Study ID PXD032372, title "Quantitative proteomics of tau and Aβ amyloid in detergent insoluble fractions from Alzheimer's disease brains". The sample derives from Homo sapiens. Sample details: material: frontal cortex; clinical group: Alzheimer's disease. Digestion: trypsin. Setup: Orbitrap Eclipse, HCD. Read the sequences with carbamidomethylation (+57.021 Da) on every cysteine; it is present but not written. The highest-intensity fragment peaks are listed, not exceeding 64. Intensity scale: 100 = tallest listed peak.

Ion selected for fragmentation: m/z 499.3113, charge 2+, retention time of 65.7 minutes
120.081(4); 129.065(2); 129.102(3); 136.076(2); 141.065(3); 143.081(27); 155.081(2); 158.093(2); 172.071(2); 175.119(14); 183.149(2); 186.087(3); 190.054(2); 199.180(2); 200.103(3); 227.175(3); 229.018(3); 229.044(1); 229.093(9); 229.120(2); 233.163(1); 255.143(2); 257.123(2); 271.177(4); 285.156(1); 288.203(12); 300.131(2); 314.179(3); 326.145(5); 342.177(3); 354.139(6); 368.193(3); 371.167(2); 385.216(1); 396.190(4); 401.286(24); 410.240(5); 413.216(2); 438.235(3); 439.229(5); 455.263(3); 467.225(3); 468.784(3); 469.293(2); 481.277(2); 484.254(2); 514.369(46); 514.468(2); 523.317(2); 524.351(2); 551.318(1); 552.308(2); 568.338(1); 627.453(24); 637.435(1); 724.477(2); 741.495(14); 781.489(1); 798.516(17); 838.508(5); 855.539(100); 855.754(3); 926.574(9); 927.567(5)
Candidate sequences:
1. AAGGNLLILR: 99%
Modified residues: none
Formula: C44H80N14O12
Calculated mass: 996.6080 Da
Share of listed intensity explained: 80%
Bonds covered: 9 of 9
Taxon: Homo sapiens
Precursor neutral mass: 996.608 Da
Peak annotations: y1 = 175.119 | y2 = 288.203 | y3 = 401.286 | y4 = 514.369 | y5 = 627.453 | y6 = 741.495 | y7 = 798.516 | y8 = 855.539 | y9 = 926.574 | b2 = 143.081 | b3 = 200.103 | b4 = 257.123 | b5 = 371.167 | b6 = 484.254 | y1-NH3 = 158.093 | y2-NH3 = 271.177 | y7-NH3 = 781.489 | y8-NH3 = 838.508 | b5-NH3 = 354.139 | b6-NH3 = 467.225 | internal AG = 129.065 | internal GN = 172.071 | internal AGG = 186.087 | internal LL-CO = 199.180 | internal LL = 227.175 | internal GGN = 229.093 | internal GNL = 285.156 | internal AGGN = 300.131 | internal GGNL = 342.177